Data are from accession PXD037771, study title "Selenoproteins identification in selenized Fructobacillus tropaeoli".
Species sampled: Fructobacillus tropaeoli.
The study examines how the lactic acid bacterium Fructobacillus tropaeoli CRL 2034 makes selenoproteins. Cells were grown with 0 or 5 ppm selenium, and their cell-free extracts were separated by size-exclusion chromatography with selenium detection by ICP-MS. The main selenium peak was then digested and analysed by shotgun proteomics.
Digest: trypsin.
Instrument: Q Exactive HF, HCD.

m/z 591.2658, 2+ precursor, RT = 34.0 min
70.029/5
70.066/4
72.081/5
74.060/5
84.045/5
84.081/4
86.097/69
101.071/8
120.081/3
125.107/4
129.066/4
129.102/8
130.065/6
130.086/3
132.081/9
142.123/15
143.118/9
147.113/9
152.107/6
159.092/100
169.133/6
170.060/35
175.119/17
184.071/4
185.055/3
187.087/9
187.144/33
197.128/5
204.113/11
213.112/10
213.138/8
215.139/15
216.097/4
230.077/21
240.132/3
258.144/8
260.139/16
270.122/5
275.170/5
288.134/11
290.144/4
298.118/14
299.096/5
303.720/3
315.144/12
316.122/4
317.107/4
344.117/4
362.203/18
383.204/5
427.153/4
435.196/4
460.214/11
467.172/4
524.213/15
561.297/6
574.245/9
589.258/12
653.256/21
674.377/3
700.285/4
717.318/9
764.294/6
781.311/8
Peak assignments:
y1 175.119
y2 290.144
y4 524.213
y5 653.256
y6 781.311
b2 215.139
y4-CH4SO 460.214
y5-CH4SO 589.258
y6-CH4SO 717.318
y6-NH3 764.294
b2-H2O 197.128
b3-H2O 383.204
a2 187.144
internal TW-CO 260.139
internal TW-H2O 270.122
internal TW 288.134
internal WQ 315.144
imm. T 74.060
imm. E-H2O 84.045
imm. L/I 86.097
imm. Q 101.071
imm. W 159.092
Best match: LTWQESM(ox)DR
P(correct): 0.99
Modifications: oxidation on M7
Matched intensity: 56%
Cleavages seen: 6 of 8
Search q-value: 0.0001
Species: Fructobacillus tropaeoli
Observed mass: 1180.517 Da